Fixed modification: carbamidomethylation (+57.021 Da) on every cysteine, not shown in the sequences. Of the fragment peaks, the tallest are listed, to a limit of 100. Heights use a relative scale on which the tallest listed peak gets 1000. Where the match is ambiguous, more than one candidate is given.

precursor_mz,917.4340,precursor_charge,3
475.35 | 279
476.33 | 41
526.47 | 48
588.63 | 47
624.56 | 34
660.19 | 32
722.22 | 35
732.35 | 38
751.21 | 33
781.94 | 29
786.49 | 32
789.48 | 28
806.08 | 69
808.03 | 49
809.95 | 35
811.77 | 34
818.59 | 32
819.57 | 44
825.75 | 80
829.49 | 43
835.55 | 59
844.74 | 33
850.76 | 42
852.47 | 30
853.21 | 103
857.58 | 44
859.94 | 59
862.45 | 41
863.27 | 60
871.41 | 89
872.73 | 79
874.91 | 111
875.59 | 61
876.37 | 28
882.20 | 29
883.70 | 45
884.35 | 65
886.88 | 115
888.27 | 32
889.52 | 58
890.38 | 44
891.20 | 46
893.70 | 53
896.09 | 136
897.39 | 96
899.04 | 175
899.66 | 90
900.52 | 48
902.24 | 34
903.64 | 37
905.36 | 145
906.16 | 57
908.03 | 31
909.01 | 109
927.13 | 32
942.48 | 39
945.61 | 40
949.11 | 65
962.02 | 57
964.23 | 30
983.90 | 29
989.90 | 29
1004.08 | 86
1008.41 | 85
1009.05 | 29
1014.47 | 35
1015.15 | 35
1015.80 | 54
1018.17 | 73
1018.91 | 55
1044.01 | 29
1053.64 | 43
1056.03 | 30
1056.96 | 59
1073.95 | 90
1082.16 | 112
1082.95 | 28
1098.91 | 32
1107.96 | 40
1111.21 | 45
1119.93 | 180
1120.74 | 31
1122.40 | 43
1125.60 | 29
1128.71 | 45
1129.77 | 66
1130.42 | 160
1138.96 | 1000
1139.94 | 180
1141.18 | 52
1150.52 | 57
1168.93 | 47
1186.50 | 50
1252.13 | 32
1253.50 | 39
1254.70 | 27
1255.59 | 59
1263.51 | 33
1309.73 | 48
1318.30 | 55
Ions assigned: 475.35 y4; 476.33 y4 isotope; 829.49 y7; 897.39 b16++; 1082.16 b19++; 1119.93 y19++; 1138.96 b20++
Peptide: EVNGLPIMESNYFDPSKIQLPEDD, 0.90
Elemental formula: C121H184N28O43S | Calculated monoisotopic mass: 2749.2793 Da | Error: +0.3 ppm | Matched intensity: 26% | Backbone bonds with an ion: 5 of 23 | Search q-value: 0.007 | Source protein: NADH dehydrogenase [ubiquinone] 1 beta subcomplex subunit 11, mitochondrial (Ndufb11, O09111) | Residues: 128-151 | Species: Mus musculus | Precursor neutral mass: 2749.280 Da | Stretches of unproven order: E1-L5, P6-S16, I18-Q19, P21-D24

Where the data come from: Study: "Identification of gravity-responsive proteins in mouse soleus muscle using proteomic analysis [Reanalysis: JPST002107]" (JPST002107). The origin of the sample is Mus musculus. Experimental condition: strain: C57BL/6J; material: soleus muscle; treatment: hypergravity. Peptides were generated by digestion with trypsin. Mass spectrometer: LTQ Orbitrap Elite. The fragment scans are low resolution (about ±0.5 m/z).